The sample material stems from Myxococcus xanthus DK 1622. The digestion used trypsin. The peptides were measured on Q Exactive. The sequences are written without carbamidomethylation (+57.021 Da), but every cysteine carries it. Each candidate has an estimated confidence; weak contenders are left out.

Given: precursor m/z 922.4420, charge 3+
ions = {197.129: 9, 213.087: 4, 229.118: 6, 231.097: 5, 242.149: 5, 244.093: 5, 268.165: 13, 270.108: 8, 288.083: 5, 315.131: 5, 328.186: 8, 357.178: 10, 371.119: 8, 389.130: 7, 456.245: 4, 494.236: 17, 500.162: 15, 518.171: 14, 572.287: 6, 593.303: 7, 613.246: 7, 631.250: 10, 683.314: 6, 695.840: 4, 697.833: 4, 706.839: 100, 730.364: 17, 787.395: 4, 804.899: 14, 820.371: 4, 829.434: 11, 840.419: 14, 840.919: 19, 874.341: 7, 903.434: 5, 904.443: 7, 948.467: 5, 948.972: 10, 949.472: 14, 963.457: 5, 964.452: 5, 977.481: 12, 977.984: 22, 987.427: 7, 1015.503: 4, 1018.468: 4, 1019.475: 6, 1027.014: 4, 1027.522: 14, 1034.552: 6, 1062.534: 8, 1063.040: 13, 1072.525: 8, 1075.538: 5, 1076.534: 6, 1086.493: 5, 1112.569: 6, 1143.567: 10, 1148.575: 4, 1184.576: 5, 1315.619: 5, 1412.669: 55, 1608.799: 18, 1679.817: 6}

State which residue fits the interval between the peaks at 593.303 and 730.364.
Measured gap 137.061 versus residue mass 137.059: a match to histidine (H).

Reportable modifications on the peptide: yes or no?
No reportable modification.

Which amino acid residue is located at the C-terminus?
The residue is arginine (R).

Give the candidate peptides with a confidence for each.
DGDTELQDLVAPVPGDAGWVHVGFDR
Est. probability: 99%

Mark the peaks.
706.839 -> y13^2+, 1412.669 -> y13, 840.919 -> y16^2+ isotope, 1608.799 -> y15, 730.364 -> y6, 494.236 -> y4, 500.162 -> b5-H2O, 804.899 -> y15^2+, 840.419 -> y16^2+, 518.171 -> b5, 268.165 -> int. VAP, 829.434 -> y7, 357.178 -> int. LQD, 1143.567 -> y10, 631.250 -> b6, 197.129 -> int. PV, 270.108 -> int. PGD, 328.186 -> int. DLV, 371.119 -> b4-H2O, 1072.525 -> y9, 613.246 -> b6-H2O, 593.303 -> y5, 987.427 -> b9, 389.130 -> b4, 874.341 -> b8, 572.287 -> y10^2+, 229.118 -> int. DL, 1679.817 -> y16, 231.097 -> int. TE, 242.149 -> int. LQ, 1315.619 -> y12, 288.083 -> b3, 244.093 -> int. QD, 1086.493 -> b10, 697.833 -> y13-H2O^2+, 1015.503 -> y8, 456.245 -> int. QDLV, 213.087 -> int. TE-H2O

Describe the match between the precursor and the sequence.
Theoretical m/z 922.4437; mass error -1.8 ppm.

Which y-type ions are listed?
y4, y5, y6, y7, y8, y9, y10, y12, y13, y15 and y16.

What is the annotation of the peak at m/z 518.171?
m/z 518.171 = b5; the first 5 residues (DGDTE), charge 1+.

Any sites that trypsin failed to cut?
No.